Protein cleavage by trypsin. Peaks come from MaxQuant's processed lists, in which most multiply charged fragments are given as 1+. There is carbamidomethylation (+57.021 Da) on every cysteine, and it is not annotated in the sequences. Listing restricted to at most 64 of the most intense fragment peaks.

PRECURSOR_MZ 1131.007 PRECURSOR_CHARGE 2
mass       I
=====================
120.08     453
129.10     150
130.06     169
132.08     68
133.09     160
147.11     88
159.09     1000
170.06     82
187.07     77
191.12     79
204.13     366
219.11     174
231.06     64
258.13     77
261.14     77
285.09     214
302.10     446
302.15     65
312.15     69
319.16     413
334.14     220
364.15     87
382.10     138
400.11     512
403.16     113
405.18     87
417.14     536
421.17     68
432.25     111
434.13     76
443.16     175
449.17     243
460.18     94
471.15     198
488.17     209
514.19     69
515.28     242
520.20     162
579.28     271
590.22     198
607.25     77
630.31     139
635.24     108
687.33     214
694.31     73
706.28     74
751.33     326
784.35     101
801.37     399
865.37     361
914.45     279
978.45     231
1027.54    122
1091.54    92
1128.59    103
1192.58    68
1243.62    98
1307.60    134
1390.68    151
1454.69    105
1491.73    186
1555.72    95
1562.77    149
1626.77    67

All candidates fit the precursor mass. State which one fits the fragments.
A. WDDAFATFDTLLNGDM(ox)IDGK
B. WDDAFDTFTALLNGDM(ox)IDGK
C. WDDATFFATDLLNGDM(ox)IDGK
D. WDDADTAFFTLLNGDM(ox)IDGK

Result: A, WDDAFATFDTLLNGDM(ox)IDGK.

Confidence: 99%
Identified fragments:
m/z 120.08: immonium F
m/z 129.10: y1-H2O
m/z 147.11: y1
m/z 159.09: immonium W
m/z 187.07: int DA
m/z 191.12: int AF-CO
m/z 204.13: y2
m/z 219.11: int AF
m/z 231.06: int DD
m/z 302.10: int DDA
m/z 319.16: y3
m/z 334.14: int DAF
m/z 364.15: int TFD
m/z 405.18: int DAFA
m/z 417.14: b3
m/z 432.25: y4
m/z 434.13: int NGDM(ox)
m/z 449.17: int DDAF
m/z 460.18: a4
m/z 488.17: b4
m/z 515.28: y5-CH4SO
m/z 579.28: y5
m/z 607.25: a5
m/z 630.31: y6-CH4SO
m/z 635.24: b5
m/z 687.33: y7-CH4SO
m/z 694.31: y6
m/z 706.28: b6
m/z 751.33: y7
m/z 801.37: y8-CH4SO
m/z 865.37: y8
m/z 914.45: y9-CH4SO
m/z 978.45: y9
m/z 1027.54: y10-CH4SO
m/z 1091.54: y10
m/z 1128.59: y11-CH4SO
m/z 1192.58: y11
m/z 1243.62: y12-CH4SO
m/z 1307.60: y12
m/z 1390.68: y13-CH4SO
m/z 1454.69: y13
m/z 1491.73: y14-CH4SO
m/z 1555.72: y14
m/z 1562.77: y15-CH4SO
m/z 1626.77: y15